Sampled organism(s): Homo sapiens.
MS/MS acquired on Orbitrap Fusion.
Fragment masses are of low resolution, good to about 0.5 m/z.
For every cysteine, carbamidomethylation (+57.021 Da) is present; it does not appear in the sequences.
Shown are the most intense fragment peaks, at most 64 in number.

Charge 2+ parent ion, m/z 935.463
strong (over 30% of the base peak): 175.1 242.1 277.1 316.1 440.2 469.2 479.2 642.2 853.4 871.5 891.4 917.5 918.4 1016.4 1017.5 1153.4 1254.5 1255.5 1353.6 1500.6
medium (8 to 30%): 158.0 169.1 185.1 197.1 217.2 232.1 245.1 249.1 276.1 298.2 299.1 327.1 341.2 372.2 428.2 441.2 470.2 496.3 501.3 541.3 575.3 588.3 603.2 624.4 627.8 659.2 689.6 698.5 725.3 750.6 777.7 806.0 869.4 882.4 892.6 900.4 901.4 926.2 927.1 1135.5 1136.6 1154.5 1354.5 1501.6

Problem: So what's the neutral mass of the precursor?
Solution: The expression (m/z − 1.00728) × 2 evaluates to 1868.911 Da.

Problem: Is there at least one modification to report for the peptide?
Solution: Yes, it is modified: a heavy SILAC label on R16.

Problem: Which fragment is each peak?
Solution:
m/z 185.1: y1
m/z 501.3: y4
m/z 588.3: y5
m/z 725.3: y6
m/z 853.4: y7
m/z 1016.4: y8
m/z 1153.4: y9
m/z 1254.5: y10
m/z 627.8: y10++
m/z 1353.6: y11
m/z 1500.6: y12
m/z 871.5: y14++
m/z 242.1: b3
m/z 1135.5: y9-H2O
m/z 806.0: y13-H2O++
m/z 926.2: precursor-H2O++
m/z 1154.5: y9 M+1
m/z 1255.5: y10 M+1
m/z 1354.5: y11 M+1
m/z 1501.6: y12 M+1

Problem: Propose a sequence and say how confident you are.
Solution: GAIQFVTHYQHSSTQR(+10.01)
Estimated confidence: 99%

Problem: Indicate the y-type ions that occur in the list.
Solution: y1, y4, y5, y6, y7, y8, y9, y10, y11, y12 and y14.

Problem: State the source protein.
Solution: Protein transport protein Sec23B (SEC23B, Q15437), residues 479 to 494.

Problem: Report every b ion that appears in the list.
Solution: b3.